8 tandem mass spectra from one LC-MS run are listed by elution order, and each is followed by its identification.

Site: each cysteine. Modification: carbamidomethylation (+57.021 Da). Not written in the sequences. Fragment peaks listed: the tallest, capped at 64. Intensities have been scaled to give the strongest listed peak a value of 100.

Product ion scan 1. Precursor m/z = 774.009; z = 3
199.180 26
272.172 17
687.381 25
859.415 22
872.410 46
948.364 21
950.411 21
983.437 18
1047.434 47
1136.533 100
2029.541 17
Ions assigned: 272.172 = y2 +PR | 687.381 = y6 | 859.415 = y8 +GD | 1136.533 = y11 +GGY | 948.364 = b8 | 1047.434 = b9 +V | 983.437 = b9-64
Rank 1: DGEM[+15.9949]VRDEVHGGYGDTSNIPR (prob. 0.90)
Chemical formula: C94H146N30O37S
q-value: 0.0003
Order not shown by the fragments: D1-E8, G11-Y13, G14-D15, T16-I19, P20-R21

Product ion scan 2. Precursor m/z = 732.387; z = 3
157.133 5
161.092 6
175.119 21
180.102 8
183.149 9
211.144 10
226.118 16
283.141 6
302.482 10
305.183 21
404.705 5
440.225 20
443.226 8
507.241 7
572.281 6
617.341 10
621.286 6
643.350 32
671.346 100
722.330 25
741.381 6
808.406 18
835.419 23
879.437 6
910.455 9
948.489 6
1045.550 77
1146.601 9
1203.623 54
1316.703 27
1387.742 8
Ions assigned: 305.183 = y3 +GTK | 507.241 = y5 +SD | 621.286 = y6 +N | 722.330 = y7 +T | 835.419 = y8 +I | 948.489 = y9 +L | 1045.550 = y10 +P | 1146.601 = y11 +T | 1203.623 = y12 +G | 1316.703 = y13 +I | 1387.742 = y14 +A | 572.281 = b6 | 671.346 = b7 +V | 808.406 = b8 +H | 404.705 = b8(2+) | 879.437 = b9 +A | 440.225 = b9(2+) | 643.350 = a7 | 183.149 = int. PL-28 | 211.144 = int. PL
Rank 1: RAEGASVHAIGTPLITNSDGTK (prob. 0.99)
Chemical formula: C92H155N29O33
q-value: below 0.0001
Order not shown by the fragments: R1-S6, S18-D19, G20-K22

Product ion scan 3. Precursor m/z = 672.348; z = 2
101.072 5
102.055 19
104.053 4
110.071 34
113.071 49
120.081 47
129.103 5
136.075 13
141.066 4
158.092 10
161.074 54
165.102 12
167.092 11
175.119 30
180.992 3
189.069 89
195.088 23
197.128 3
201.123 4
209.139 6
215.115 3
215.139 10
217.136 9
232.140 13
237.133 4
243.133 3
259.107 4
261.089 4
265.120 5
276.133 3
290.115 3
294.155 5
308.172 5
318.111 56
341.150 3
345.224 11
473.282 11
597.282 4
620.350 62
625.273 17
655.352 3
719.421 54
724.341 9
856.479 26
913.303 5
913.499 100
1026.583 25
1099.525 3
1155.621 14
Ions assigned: 175.119 = y1 +R | 232.140 = y2 +G | 345.224 = y3 +L | 473.282 = y4 +Q | 620.350 = y5 +F | 719.421 = y6 +V | 856.479 = y7 +H | 913.499 = y8 +G | 1026.583 = y9 +I | 1155.621 = y10 +E | 189.069 = b2 +GM | 318.111 = b3 +E | 625.273 = b6 +IGH | 724.341 = b7 +V | 158.092 = y1-17 | 215.115 = y2-17 | 161.074 = a2 | 290.115 = a3 | 597.282 = a6 | 167.092 = int. GH-28 | 195.088 = int. GH | 209.139 = int. HV-28 | 215.139 = int. EI-28 | 237.133 = int. HV | 243.133 = int. EI | 261.089 = int. ME | 276.133 = int. FQ | 294.155 = int. GHV | 308.172 = int. IGH | 101.072 = immonium Q | 102.055 = immonium E | 104.053 = immonium M | 110.071 = immonium H | 120.081 = immonium F
Rank 1: GMEIGHVFQLGR (prob. 0.99)
Chemical formula: C59H94N18O16S
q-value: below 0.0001
Order not shown by the fragments: G1-M2

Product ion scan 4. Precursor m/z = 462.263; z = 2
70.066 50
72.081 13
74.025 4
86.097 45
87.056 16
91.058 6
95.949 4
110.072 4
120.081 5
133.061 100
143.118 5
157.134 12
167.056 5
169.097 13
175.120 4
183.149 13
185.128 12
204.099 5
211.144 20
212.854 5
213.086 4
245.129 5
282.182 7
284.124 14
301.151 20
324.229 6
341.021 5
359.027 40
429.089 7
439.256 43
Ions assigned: 133.061 = y1 +N | 204.099 = y2 +A | 301.151 = y3 +P | 185.128 = b2 +LA | 282.182 = b3 +P | 284.124 = y3-17 | 157.134 = a2 | 169.097 = int. AP | 183.149 = int. PL-28 | 211.144 = int. PL | 213.086 = int. DP | 324.229 = int. PLL | 439.256 = int. PLLD | 70.066 = immonium P | 86.097 = immonium L/I | 87.056 = immonium N
Rank 1: LAPLLDPAN (prob. 0.98)
Chemical formula: C42H70N10O13
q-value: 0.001
Order not shown by the fragments: L1-A2, L4-D6

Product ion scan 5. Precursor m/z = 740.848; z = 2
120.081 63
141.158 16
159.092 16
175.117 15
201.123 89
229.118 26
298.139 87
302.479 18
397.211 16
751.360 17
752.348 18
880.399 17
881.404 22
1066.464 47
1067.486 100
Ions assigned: 175.117 = y1 +R | 751.360 = y6 | 880.399 = y7 +E | 1066.464 = y8 +W | 229.118 = b2 +DL | 298.139 = b3-18 | 397.211 = b4-18 | 201.123 = a2 | 159.092 = immonium W
Rank 1: DLSVWESTWAMR (prob. 0.90)
Chemical formula: C66H97N17O20S
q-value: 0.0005
Order not shown by the fragments: D1-L2, S3-V4, S7-M11

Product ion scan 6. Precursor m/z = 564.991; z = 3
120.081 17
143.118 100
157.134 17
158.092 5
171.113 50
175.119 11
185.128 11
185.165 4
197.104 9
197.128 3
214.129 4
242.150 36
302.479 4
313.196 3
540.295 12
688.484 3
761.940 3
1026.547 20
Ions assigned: 175.119 = y1 +R | 540.295 = y4 +AFF | 1026.547 = y8 | 761.940 = y13(2+) | 171.113 = b2 +GI | 242.150 = b3 +A | 158.092 = y1-17 | 143.118 = a2 | 157.134 = int. IA-28 | 185.128 = int. IA | 214.129 = int. GR | 313.196 = int. VGR | 120.081 = immonium F
Rank 1: GIALVGRPLFEAFFR (prob. 0.90)
Chemical formula: C82H125N21O18
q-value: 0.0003
Order not shown by the fragments: G1-I2, L4-R7, P8-E11, A12-F14

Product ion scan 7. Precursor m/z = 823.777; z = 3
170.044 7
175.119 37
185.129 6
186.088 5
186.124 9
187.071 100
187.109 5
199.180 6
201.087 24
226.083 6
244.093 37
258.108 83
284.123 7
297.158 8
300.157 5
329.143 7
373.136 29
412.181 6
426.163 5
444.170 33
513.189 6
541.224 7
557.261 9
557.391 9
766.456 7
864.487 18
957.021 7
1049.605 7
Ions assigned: 175.119 = y1 +R | 557.391 = y4 +LLR | 957.021 = y18(2+) | 187.071 = b2 +DA | 244.093 = b3 +G | 373.136 = b4 +E | 444.170 = b5 +A | 557.261 = b6 +L | 766.456 = y6-17 | 226.083 = b3-18 | 426.163 = b5-18 | 185.129 = int. AL | 186.088 = int. NA | 187.109 = int. SV | 201.087 = int. EA | 258.108 = int. AGE | 300.157 = int. AEV
Rank 1: DAGEALSVGVVGNAAEVFPELLRR (prob. 0.90)
Chemical formula: C108H177N31O35
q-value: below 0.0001
Order not shown by the fragments: D1-A2, S7-E20, L21-R23

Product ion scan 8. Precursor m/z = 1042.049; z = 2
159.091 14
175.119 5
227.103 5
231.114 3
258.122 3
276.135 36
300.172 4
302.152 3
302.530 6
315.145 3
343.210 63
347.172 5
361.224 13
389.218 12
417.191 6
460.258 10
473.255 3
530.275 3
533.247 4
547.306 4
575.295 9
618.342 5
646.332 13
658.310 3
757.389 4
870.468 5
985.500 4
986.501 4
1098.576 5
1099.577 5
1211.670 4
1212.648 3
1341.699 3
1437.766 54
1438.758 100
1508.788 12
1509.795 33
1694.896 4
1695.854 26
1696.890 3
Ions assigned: 175.119 = y1 +R | 343.210 = y3 +PA | 658.310 = y6 +EAD | 757.389 = y7 +V | 870.468 = y8 +I | 1098.576 = y10 +LD | 1211.670 = y11 +I | 1437.766 = y13 +PE | 1508.788 = y14 +A | 1694.896 = y15 +W | 276.135 = b3 +AGF | 389.218 = b4 +I | 575.295 = b5 +W | 646.332 = b6 +A | 985.500 = b9 +PEI | 258.122 = b3-18 | 361.224 = a4 | 547.306 = a5 | 618.342 = a6 | 227.103 = int. PE | 300.172 = int. IW | 159.091 = immonium W | 986.501 = b9 isotope | 1099.577 = y10 isotope
Rank 1: AGFIWAPEILDIVEADPAR (prob. 0.99)
Chemical formula: C97H147N23O28
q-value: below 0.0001
Order not shown by the fragments: A1-F3, P7-E8, L10-D11, E14-D16, P17-A18

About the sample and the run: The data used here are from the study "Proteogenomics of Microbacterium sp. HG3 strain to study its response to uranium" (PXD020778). Species: Microbacterium sp. Experimental condition: strain: HG3. Enzymatic digestion was performed using trypsin. The peptides were measured on Q Exactive HF.